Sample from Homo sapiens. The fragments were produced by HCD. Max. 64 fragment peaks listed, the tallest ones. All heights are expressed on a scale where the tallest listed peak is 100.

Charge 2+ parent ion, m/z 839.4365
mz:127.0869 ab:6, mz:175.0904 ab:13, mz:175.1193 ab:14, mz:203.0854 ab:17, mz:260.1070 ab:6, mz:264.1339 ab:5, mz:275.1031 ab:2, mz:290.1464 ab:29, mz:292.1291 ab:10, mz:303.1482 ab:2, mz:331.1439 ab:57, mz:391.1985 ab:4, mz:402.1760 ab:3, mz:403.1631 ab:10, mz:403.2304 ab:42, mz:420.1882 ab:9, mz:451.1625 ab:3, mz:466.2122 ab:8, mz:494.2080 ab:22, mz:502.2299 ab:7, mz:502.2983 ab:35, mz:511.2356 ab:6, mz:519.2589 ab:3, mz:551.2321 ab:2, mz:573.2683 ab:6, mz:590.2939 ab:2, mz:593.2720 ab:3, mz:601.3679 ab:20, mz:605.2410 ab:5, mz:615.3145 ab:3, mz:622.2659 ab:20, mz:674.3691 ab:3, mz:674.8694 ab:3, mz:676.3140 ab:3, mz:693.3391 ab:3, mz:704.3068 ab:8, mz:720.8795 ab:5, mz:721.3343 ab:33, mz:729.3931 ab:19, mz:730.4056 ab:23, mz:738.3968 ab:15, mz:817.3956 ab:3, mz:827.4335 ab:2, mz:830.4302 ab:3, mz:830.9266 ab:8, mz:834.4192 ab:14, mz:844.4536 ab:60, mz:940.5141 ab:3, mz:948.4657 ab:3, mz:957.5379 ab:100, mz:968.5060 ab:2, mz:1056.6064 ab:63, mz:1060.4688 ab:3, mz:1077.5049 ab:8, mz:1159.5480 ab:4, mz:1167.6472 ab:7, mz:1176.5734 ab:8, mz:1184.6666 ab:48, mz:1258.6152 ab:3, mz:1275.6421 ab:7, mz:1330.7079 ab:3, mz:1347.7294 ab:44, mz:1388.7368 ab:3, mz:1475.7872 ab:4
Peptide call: AMQYQVLNEVVIDR
How sure: firm, 99%
PTMs: none
Elemental formula: C73H120N20O23S
Monoisotopic mass: 1676.8556 Da
Precursor error: +1.7 ppm
Bonds covered: 12 of 13
Protein's organism: Homo sapiens
Annotation:
mz:127.0869 ab:6 n/a, mz:175.0904 ab:13 a2, mz:175.1193 ab:14 y1, mz:203.0854 ab:17 b2, mz:260.1070 ab:6 int MQ, mz:264.1339 ab:5 int QY-CO, mz:275.1031 ab:2 n/a, mz:290.1464 ab:29 y2, mz:292.1291 ab:10 int QY, mz:303.1482 ab:2 a3, mz:331.1439 ab:57 b3, mz:391.1985 ab:4 int YQV, mz:402.1760 ab:3 n/a, mz:403.1631 ab:10 n/a, mz:403.2304 ab:42 y3, mz:420.1882 ab:9 int QYQ, mz:451.1625 ab:3 n/a, mz:466.2122 ab:8 a4, mz:494.2080 ab:22 b4, mz:502.2299 ab:7 n/a, mz:502.2983 ab:35 y4, mz:511.2356 ab:6 n/a, mz:519.2589 ab:3 int QYQV, mz:551.2321 ab:2 int MQYQ, mz:573.2683 ab:6 n/a, mz:590.2939 ab:2 n/a, mz:593.2720 ab:3 n/a, mz:601.3679 ab:20 y5, mz:605.2410 ab:5 b5-NH3, mz:615.3145 ab:3 n/a, mz:622.2659 ab:20 b5, mz:674.3691 ab:3 y11++, mz:674.8694 ab:3 y11++ isotope, mz:676.3140 ab:3 n/a, mz:693.3391 ab:3 a6, mz:704.3068 ab:8 b6-NH3, mz:720.8795 ab:5 n/a, mz:721.3343 ab:33 b6, mz:729.3931 ab:19 y12-H2O++, mz:730.4056 ab:23 y6, mz:738.3968 ab:15 y12++, mz:817.3956 ab:3 b7-NH3, mz:827.4335 ab:2 y7-NH3, mz:830.4302 ab:3 prec-H2O++, mz:830.9266 ab:8 prec-NH3++, mz:834.4192 ab:14 b7, mz:844.4536 ab:60 y7, mz:940.5141 ab:3 y8-NH3, mz:948.4657 ab:3 b8, mz:957.5379 ab:100 y8, mz:968.5060 ab:2 n/a, mz:1056.6064 ab:63 y9, mz:1060.4688 ab:3 b9-NH3, mz:1077.5049 ab:8 b9, mz:1159.5480 ab:4 b10-NH3, mz:1167.6472 ab:7 y10-NH3, mz:1176.5734 ab:8 b10, mz:1184.6666 ab:48 y10, mz:1258.6152 ab:3 b11-NH3, mz:1275.6421 ab:7 b11, mz:1330.7079 ab:3 y11-NH3, mz:1347.7294 ab:44 y11, mz:1388.7368 ab:3 b12, mz:1475.7872 ab:4 y12